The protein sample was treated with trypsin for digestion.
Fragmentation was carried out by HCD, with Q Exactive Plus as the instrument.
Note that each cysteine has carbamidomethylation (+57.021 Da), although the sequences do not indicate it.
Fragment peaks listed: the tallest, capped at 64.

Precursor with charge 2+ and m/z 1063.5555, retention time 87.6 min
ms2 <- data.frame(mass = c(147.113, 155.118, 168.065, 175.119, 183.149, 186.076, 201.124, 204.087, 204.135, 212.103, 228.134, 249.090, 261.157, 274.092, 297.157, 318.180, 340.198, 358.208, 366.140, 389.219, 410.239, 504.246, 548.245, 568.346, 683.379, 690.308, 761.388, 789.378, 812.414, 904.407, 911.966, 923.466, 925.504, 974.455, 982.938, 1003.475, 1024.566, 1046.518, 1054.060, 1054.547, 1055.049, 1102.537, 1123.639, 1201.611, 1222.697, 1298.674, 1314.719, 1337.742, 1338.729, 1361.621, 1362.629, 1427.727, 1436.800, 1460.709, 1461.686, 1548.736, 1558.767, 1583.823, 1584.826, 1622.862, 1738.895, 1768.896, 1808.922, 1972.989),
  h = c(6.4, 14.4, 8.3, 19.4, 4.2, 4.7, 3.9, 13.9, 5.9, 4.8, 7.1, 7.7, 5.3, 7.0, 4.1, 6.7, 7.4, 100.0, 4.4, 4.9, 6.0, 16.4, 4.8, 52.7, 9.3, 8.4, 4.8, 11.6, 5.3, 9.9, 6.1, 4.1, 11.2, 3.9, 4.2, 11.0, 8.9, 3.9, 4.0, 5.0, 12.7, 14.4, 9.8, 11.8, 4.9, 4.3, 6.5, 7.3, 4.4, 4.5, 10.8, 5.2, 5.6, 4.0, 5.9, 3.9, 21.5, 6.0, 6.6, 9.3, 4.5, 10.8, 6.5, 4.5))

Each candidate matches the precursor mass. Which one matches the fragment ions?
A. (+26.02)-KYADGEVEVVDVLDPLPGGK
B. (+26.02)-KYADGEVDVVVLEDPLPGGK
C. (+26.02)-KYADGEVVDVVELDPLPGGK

B, that is, (+26.02)-KYADGEVDVVVLEDPLPGGK. Matched b and y ions: 18 for A, 27 for B and 24 for C.

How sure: 90%
Annotated peaks: [(147.113, "y1"), (204.135, "y2"), (261.157, "y3"), (358.208, "y4"), (568.346, "y6"), (683.379, "y7"), (812.414, "y8"), (925.504, "y9"), (1024.566, "y10"), (1123.639, "y11"), (1222.697, "y12"), (1337.742, "y13"), (1436.800, "y14"), (1622.862, "y16"), (1808.922, "y18"), (155.118, "b1"), (318.180, "b2"), (389.219, "b3"), (504.246, "b4"), (690.308, "b6"), (789.378, "b7"), (904.407, "b8"), (1003.475, "b9"), (1102.537, "b10"), (1201.611, "b11"), (1558.767, "b14"), (1768.896, "b16"), (340.198, "y4-H2O"), (761.388, "a7"), (1054.547, "p-H2O 2+"), (1055.049, "p-NH3 2+"), (212.103, "int. PGG")]